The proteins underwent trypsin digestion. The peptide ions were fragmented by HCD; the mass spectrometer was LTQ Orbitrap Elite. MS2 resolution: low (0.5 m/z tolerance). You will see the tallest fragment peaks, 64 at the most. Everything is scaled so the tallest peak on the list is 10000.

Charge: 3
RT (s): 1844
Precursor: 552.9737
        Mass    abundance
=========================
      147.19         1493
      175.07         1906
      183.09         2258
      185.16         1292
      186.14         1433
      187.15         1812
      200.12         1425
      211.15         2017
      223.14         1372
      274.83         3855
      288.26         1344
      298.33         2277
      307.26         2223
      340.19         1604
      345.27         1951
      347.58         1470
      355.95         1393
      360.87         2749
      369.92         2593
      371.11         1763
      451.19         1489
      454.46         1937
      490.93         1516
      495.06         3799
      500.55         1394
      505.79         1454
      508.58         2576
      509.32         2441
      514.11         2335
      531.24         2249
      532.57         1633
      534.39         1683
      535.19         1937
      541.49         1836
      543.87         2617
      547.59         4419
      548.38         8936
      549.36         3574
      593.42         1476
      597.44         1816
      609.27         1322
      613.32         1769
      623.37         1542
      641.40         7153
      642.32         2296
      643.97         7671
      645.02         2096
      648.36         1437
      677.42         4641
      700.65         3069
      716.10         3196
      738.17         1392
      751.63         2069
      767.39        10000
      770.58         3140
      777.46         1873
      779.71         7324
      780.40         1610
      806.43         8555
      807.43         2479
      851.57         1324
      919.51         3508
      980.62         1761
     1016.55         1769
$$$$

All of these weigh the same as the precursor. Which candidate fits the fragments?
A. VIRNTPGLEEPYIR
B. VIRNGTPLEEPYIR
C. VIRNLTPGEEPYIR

Choice B, VIRNGTPLEEPYIR.

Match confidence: 99%
Fragment annotation: y1 = 175.07, y2 = 288.26, y4 = 548.38, y4(2+) = 274.83, y5 = 677.42, y6 = 806.43, y7 = 919.51, y8 = 1016.55, y13(2+) = 779.71, b6 = 641.40, b7(2+) = 369.92, b8 = 851.57, b9 = 980.62, b9(2+) = 490.93, b6-18 = 623.37, b7-18(2+) = 360.87, a2 or b3(2+) = 185.16, y3 or y7-18(2+) = 451.19, y4 iso1 = 549.36, b6 iso1 = 642.32, y6 iso1 = 807.43